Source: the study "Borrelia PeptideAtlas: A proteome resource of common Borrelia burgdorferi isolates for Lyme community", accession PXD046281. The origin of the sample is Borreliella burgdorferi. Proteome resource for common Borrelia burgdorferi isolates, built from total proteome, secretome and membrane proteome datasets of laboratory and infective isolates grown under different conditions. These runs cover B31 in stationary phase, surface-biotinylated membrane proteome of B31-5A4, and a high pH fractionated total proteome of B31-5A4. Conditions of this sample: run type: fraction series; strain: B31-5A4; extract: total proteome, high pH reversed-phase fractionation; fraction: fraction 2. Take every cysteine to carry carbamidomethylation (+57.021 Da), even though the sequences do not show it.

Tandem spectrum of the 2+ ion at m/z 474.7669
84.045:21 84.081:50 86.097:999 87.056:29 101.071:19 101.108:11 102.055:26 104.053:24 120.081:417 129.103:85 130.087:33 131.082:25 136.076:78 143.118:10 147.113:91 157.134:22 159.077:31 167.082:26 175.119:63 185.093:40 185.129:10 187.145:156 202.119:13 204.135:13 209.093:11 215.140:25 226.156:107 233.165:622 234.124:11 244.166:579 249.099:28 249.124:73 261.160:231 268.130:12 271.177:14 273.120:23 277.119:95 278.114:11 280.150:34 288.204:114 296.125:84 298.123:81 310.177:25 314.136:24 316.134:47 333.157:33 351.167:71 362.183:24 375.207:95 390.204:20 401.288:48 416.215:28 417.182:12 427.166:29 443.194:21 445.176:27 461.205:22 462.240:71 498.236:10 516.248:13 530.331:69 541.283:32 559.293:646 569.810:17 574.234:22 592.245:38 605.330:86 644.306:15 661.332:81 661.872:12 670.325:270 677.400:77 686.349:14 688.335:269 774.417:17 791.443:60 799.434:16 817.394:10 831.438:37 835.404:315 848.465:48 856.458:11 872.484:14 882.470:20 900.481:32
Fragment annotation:
84.045	immonium E-H2O
84.081	immonium K-NH3
86.097	immonium L/I
101.108	immonium K
102.055	immonium E
104.053	immonium M
175.119	y1+
271.177	y2-NH3+
288.204	y2+
401.288	y3+
530.331	y4+
774.417	b6+
What it could be:
1. [+42.0106]-M[+15.9949]TKELIR, 0.90
Modifications: acetylation on the N-terminus and oxidation on M1
Formula: C40H73N11O13S
Explained intensity: 20%
Cleavages seen: 4 of 6
Measured neutral mass: 947.519 Da
Residues whose order the peaks leave open: M1-K3